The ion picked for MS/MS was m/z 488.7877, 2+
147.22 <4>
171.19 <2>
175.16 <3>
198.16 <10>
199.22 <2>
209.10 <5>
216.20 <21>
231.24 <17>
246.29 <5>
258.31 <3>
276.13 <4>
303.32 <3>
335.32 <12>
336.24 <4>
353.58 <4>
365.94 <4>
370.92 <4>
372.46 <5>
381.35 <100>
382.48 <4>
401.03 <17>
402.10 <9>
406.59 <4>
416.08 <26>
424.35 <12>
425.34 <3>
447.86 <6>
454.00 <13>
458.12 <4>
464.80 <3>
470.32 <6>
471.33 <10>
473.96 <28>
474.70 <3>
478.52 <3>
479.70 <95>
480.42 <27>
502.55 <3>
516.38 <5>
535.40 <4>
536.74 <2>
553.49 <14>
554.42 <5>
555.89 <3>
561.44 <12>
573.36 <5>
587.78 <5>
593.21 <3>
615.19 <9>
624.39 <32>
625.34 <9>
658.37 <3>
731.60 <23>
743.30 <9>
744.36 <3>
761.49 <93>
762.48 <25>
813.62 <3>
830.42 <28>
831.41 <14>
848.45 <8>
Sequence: SKHAHGIVK (99%)
PTMs: none
Chemical formula: C43H73N15O11
Precursor mass error: -0.6 ppm
Organism: Oryza sativa
Fragment matches: 147.22 (y1), 198.16 (b2-H2O), 216.20 (b2), 246.29 (y2), 335.32 (b3-H2O), 381.35 (y7++), 416.08 (b8++ or y4), 424.35 (b4), 425.34 (b4 iso1), 479.70 (p-H2O++), 553.49 (y5), 554.42 (y5 iso1), 561.44 (b5), 624.39 (y6), 625.34 (y6 iso1), 731.60 (b7), 761.49 (y7), 762.48 (y7 iso1), 813.62 (b8-NH3), 830.42 (b8), 831.41 (b8 iso1)

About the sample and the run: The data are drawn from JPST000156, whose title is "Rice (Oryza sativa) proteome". Sample from Oryza sativa. Recorded for this sample: material: undifferentiated cultured cells; extract: tryptic digest. Proteins were cut into peptides with trypsin. Measured on LTQ Orbitrap. Fragments were measured at unit resolution, so match them within 0.5 m/z.